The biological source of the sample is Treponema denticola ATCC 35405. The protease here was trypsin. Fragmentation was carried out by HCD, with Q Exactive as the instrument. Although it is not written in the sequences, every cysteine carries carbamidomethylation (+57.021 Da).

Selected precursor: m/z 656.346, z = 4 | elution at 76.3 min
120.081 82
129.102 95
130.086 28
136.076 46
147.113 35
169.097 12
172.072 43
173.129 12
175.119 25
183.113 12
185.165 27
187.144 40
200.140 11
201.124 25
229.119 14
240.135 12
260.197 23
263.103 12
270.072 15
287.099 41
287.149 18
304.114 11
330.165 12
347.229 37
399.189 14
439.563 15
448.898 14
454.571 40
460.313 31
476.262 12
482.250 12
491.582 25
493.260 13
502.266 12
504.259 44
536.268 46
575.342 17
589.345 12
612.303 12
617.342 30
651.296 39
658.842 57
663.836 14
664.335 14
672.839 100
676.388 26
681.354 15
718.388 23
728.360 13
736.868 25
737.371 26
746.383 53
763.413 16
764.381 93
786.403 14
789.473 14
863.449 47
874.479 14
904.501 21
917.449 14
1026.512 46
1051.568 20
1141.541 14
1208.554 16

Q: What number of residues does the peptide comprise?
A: Peptide length = 22 residues.

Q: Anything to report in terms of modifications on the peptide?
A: Nope.

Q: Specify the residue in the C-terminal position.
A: Lysine [K].

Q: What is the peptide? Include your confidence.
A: FRAELEKEFGHQVFDLTDLSLK
Certainty: 99%

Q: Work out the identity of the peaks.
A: 147.113 = y1, 260.197 = y2, 347.229 = y3, 460.313 = y4, 575.342 = y5, 676.388 = y6, 789.473 = y7, 904.501 = y8, 1051.568 = y9, 504.259 = b4, 617.342 = b5, 746.383 = b6, 874.479 = b7, 502.266 = b8++, 672.839 = b11++, 448.898 = b11+++, 736.868 = b12++, 491.582 = b12+++, 786.403 = b13++, 917.449 = b15++, 129.102 = y1-H2O, 130.086 = y1-NH3, 287.149 = b2-NH3, 493.260 = b8-H2O++, 663.836 = b11-H2O++, 476.262 = a4, 589.345 = a5, 718.388 = a6, 173.129 = internal-LS-CO, 183.113 = internal-LS-H2O, 201.124 = internal-LS, 229.119 = internal-DL, 263.103 = internal-FD, 330.165 = internal-DLT, 120.081 = immonium F, 664.335 = b11-H2O++ 13C, 737.371 = b12++ 13C

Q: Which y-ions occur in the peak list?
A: y1, y2, y3, y4, y5, y6, y7, y8 and y9.

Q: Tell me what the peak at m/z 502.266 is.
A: m/z: 502.266 | Ion: b8++ | Description: the first 8 residues (FRAELEKE), charge 2+

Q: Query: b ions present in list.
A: b4, b5, b6, b7, b8, b11, b12, b13 and b15.

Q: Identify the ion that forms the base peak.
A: Ion: b11++. m/z: 672.839. Corresponds to the first 11 residues (FRAELEKEFGH), charge 2+.